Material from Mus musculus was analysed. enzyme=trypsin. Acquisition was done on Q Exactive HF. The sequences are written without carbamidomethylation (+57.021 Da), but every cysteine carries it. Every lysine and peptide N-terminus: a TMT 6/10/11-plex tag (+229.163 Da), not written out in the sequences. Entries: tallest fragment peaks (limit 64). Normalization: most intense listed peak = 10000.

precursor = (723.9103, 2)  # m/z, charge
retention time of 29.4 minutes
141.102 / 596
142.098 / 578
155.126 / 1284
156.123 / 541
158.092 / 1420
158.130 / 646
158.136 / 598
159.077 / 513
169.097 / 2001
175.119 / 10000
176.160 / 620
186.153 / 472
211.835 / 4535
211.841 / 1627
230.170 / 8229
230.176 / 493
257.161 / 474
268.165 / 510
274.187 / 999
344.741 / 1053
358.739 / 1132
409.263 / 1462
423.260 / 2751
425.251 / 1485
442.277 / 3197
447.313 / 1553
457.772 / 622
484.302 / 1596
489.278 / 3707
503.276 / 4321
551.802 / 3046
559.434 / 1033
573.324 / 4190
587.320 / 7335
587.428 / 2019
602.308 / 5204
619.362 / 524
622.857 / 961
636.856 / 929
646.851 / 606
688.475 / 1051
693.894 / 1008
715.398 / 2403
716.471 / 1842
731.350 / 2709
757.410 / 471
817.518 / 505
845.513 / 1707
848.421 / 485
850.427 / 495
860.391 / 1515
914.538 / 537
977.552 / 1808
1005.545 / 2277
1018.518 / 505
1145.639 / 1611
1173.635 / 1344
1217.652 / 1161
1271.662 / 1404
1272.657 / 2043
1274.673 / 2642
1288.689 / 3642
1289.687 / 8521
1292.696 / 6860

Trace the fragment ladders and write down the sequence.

With m/z 723.9103 and charge 2+, the precursor has a neutral mass of 1445.806 Da.

Here is the y series, read from the C-terminus and starting from water plus a proton (19.018):
y1 175.119: +156.101 = R
y2 274.187: +99.068 = V
y4 442.277: +168.090 = a mass that would fit A + P
y5 602.308: +160.031 = C(+57.02)
y6 731.350: +129.042 = E
y7 860.391: +129.041 = E
Last y ion to whole peptide (MH+): 586.42 = K(+229.16) with the terminal +229.16

b ladder from the N-terminus, baseline proton = 1.007:
b1 587.428: +586.421 = K(+229.16) with the terminal +229.16
b2 716.471: +129.043 = E
b3 845.513: +129.042 = E
b4 1005.545: +160.032 = C(+57.02)
b6 1173.635: +168.090 = a mass that would fit A + P
From: last b ion; to: whole peptide (MH+ - H2O); difference: 255.17 = a mass that would fit R + V

What the steps support is KEEC[gap 168.090]VR; they leave the rest open.

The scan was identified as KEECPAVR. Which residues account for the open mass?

- PA: calculated 168.090, observed 168.090
Its calculated mass is 1445.807 Da, and the precursor gives 1445.806.

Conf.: secure, 99%
Assigned peaks: internal PA-CO at 141.102, y1-NH3 at 158.092, internal PA at 169.097, y1 at 175.119, whole tag at 230.170, y2-NH3 at 257.161, internal PAV at 268.165, y2 at 274.187, y4-NH3 at 425.251, y4 at 442.277, b4^2 at 503.276, b5^2 at 551.802, a1 at 559.434, b6^2 at 587.320, b1 at 587.428, y5 at 602.308, b7^2 at 636.856, a2 at 688.475, p-NH3^2 at 715.398, b2 at 716.471, y6 at 731.350, a3 at 817.518, b3 at 845.513, y7 at 860.391, a4 at 977.552, b4 at 1005.545, a6 at 1145.639, b6 at 1173.635